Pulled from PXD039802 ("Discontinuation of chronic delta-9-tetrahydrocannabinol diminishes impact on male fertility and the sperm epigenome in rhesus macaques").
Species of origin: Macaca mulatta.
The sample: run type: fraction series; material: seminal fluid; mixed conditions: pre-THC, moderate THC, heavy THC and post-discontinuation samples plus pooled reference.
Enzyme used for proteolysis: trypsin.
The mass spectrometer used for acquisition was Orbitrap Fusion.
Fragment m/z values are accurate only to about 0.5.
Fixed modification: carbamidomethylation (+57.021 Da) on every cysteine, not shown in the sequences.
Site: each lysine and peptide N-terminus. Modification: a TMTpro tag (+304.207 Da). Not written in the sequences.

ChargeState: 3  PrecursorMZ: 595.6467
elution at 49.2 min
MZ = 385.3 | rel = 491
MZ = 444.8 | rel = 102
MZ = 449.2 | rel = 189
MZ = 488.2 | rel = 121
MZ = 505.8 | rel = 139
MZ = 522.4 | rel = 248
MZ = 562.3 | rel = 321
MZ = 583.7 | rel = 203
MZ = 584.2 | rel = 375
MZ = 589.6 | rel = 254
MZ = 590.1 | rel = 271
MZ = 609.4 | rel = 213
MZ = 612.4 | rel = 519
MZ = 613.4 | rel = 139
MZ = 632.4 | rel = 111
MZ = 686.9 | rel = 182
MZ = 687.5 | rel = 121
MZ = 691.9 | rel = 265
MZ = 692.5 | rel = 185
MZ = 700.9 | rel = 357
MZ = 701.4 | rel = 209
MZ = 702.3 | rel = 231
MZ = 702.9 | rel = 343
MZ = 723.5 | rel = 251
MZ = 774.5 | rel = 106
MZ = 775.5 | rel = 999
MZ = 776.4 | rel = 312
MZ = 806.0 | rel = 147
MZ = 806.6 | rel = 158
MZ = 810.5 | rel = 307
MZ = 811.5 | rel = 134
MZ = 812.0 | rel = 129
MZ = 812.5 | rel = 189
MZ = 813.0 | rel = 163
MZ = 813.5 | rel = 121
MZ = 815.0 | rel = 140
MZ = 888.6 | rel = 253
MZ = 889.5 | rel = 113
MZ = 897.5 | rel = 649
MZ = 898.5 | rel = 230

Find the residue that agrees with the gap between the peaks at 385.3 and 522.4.
A difference of 137.1 is observed; it matches histidine (H), residue mass 137.1.

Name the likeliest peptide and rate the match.
SGYYLSSNSHPLR, probability 0.99

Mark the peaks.
385.3 y3+ | 449.2 y8++ or b2+ | 488.2 b6++ | 505.8 y9++ | 522.4 y4+ | 609.4 y5+ | 612.4 b3+ | 613.4 b3+ isotope | 632.4 b9++ | 691.9 b10-H2O++ | 700.9 b10++ | 723.5 y6+ | 775.5 b4+ | 776.4 b4+ isotope | 806.0 b12++ | 810.5 y7+ | 811.5 y7+ isotope | 888.6 b5+ | 889.5 b5+ isotope | 897.5 y8+ | 898.5 y8+ isotope